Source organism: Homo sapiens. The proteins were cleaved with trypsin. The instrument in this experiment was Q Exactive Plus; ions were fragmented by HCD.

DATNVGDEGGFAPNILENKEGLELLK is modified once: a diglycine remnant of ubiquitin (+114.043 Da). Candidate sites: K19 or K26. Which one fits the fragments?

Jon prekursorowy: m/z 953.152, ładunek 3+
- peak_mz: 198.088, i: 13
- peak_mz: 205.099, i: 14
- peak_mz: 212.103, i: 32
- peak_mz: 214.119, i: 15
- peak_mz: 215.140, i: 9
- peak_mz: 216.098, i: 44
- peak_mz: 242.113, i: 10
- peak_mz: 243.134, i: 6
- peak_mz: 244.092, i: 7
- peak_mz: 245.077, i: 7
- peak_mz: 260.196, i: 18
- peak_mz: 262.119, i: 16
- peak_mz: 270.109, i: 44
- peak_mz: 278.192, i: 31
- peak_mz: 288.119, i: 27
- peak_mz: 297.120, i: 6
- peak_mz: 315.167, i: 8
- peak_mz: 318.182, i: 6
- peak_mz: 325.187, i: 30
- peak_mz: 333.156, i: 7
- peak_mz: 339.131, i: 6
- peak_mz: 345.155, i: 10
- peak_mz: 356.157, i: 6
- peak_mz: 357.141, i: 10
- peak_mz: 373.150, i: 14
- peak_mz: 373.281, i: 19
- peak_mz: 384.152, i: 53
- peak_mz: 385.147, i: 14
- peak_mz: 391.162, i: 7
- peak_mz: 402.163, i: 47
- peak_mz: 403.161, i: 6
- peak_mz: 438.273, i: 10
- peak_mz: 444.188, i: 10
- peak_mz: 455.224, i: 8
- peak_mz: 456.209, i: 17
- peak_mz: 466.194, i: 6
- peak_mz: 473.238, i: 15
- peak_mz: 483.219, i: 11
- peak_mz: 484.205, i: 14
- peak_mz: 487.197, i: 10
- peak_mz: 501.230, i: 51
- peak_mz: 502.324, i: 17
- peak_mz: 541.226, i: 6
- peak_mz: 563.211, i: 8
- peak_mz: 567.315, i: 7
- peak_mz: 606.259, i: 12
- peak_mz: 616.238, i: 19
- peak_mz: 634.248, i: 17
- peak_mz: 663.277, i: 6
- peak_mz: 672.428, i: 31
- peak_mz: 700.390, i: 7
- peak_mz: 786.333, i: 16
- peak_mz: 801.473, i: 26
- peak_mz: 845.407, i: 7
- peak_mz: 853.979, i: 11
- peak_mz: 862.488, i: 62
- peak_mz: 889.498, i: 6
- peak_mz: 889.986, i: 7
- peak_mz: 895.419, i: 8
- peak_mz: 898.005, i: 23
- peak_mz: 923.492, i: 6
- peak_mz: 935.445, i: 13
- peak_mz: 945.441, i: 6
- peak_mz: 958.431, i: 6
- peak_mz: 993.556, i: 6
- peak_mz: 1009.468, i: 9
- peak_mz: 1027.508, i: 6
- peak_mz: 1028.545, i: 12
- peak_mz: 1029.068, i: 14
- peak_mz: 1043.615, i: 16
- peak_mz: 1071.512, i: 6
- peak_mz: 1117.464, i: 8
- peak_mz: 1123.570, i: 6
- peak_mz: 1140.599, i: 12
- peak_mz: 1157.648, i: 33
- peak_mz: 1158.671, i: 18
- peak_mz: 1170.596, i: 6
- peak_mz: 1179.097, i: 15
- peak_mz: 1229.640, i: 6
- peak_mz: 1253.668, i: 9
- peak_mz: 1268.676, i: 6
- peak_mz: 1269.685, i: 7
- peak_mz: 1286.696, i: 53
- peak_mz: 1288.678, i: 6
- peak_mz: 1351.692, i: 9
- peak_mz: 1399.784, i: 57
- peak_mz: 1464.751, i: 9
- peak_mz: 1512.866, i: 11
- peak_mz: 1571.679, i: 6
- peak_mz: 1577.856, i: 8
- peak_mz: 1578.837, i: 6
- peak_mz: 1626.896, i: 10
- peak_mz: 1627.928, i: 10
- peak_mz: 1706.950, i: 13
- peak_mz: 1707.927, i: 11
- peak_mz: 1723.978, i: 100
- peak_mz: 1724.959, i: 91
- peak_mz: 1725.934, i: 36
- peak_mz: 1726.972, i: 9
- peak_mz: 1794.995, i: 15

Modification site K19, peptide DATNVGDEGGFAPNILENK[GG]EGLELLK. Agreement with y3 at 373.281, y6 at 672.428 and y7 at 801.473 is found for K19 but not for K26.

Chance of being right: 99%
Fragment ions:
198.088 int(TN-H2O)
205.099 int(GF)
212.103 int(PN)
214.119 int(NV)
215.140 int(LE-CO)
216.098 int(TN)
243.134 int(LE)
244.092 int(EN)
245.077 int(DE)
260.196 y2
262.119 int(GGF)
270.109 b3-H2O
288.119 b3
315.167 int(TNV)
325.187 int(PNI)
333.156 int(GGFA)
373.281 y3
384.152 b4-H2O
391.162 int(EGGF)
402.163 b4
438.273 int(PNIL)
473.238 a5
483.219 b5-H2O
484.205 b5-NH3
501.230 b5
502.324 y4
541.226 b6-NH3
567.315 int(PNILE)
672.428 y6
700.390 y11^2
801.473 y7
853.979 y14-NH3^2
862.488 y14^2
889.498 y15-NH3^2
898.005 y15^2
1028.545 y18^2
1043.615 y8
1117.464 b12-NH3
1157.648 y9
1170.596 y21-NH3^2
1179.097 y21^2
1268.676 y10-H2O
1269.685 y10-NH3
1286.696 y10
1399.784 y11
1512.866 y12
1626.896 y13
1706.950 y14-NH3
1723.978 y14
1794.995 y15